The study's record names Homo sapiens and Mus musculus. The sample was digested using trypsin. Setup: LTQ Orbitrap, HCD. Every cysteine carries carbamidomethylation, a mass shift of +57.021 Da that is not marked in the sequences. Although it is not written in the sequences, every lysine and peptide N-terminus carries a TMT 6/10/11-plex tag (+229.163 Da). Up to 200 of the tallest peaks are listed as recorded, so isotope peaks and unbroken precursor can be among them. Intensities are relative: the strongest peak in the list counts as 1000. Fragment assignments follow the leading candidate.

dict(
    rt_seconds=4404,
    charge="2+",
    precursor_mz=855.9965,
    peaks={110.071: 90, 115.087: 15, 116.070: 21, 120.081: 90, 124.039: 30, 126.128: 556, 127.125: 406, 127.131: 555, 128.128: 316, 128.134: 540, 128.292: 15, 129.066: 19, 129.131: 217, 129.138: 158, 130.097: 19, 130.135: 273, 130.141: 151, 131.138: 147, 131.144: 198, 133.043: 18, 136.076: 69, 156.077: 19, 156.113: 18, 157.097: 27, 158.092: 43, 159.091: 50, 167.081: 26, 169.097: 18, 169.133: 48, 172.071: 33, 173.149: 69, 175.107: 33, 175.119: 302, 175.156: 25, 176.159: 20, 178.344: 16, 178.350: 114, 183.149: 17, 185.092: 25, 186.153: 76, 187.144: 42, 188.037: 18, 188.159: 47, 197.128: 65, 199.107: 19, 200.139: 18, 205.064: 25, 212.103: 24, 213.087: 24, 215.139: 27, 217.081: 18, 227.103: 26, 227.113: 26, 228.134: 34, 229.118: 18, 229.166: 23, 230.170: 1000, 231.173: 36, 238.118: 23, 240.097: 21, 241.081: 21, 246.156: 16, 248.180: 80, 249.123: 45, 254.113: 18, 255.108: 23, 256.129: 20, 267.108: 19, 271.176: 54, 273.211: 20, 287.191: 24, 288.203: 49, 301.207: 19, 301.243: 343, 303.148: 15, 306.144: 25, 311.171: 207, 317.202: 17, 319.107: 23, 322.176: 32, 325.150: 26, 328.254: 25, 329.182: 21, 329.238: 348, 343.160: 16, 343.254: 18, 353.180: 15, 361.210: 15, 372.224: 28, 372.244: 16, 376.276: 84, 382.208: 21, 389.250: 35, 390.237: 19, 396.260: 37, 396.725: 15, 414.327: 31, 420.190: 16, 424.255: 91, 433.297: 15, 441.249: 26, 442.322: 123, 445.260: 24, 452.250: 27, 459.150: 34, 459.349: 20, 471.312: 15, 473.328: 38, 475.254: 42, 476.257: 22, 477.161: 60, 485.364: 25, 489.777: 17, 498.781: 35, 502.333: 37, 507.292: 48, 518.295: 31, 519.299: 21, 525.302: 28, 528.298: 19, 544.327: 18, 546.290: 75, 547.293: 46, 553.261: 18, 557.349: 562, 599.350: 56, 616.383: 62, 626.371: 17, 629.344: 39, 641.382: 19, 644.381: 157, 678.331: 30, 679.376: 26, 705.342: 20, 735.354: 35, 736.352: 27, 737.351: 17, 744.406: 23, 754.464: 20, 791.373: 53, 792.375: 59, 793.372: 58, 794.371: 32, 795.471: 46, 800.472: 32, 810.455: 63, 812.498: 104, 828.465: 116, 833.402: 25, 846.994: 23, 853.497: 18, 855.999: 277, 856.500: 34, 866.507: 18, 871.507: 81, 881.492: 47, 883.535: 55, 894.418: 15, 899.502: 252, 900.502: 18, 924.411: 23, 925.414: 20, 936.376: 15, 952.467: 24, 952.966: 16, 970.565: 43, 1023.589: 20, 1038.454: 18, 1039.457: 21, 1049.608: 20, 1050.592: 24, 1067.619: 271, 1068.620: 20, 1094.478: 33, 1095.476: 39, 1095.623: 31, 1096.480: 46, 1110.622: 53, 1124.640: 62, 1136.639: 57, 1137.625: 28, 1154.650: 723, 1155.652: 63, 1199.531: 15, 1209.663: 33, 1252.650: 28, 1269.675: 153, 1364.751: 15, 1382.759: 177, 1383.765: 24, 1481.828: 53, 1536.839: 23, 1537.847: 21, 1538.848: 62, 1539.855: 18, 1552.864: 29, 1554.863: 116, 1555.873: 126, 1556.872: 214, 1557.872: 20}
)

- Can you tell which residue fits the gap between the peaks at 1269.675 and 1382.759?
  Gap 113.084: leucine or isoleucine (L/I), residue mass 113.084.

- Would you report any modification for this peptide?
  Modifications to report: none.

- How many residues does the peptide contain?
  Peptide length = 14 residues.

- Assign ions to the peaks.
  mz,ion
230.170,intact tag
1154.650,y11
557.349,b3
126.128,reporter
127.131,reporter
128.134,reporter
127.125,reporter
329.238,b1
301.243,a1
128.128,reporter
175.119,y1
855.999,precursor^2
130.135,reporter
1067.619,y10
899.502,b7
129.131,reporter
311.171,internal PVN
131.144,reporter
1382.759,y13
129.138,reporter
644.381,b4
1269.675,y12
130.141,reporter
131.138,reporter
442.322,b2
828.465,b6
812.498,y7
424.255,internal PVNL
871.507,a7
197.128,internal PV
1155.652,y11 M+1
810.455,b6-H2O
616.383,y5
1136.639,y11-H2O
599.350,y5-NH3
883.535,y8
271.176,y2-NH3
288.203,y2
169.133,internal PV-CO
881.492,b7-H2O
795.471,y7-NH3
158.092,y1-NH3
970.565,y9
187.144,internal LT-CO
502.333,y4
231.173,intact tag M+1
389.250,y3
856.500,precursor^2 M+1
228.134,internal NL
1209.663,b10
800.472,a6
1095.623,b9
414.327,a2
525.302,internal PVNLT
1137.625,y11-NH3
372.224,y3-NH3
1252.650,y12-NH3
215.139,internal LT
452.250,internal PSAPV
157.097,internal SP-CO
167.081,internal SP-H2O
185.092,internal SP
1383.765,y13 M+1
1050.592,y10-NH3
238.118,internal PSA-H2O
846.994,precursor-H2O^2
382.208,internal APVN
329.182,internal NLT
256.129,internal PSA
1068.620,y10 M+1
1049.608,y10-H2O
866.507,y8-NH3
229.118,internal LD
900.502,b7 M+1
200.139,internal NL-CO
169.097,internal AP
626.371,b4-H2O
343.160,internal SPSA
353.180,internal PSAP
1364.751,y13-H2O

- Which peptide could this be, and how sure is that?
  {"VLDSPSAPVNLTIR": "99%"}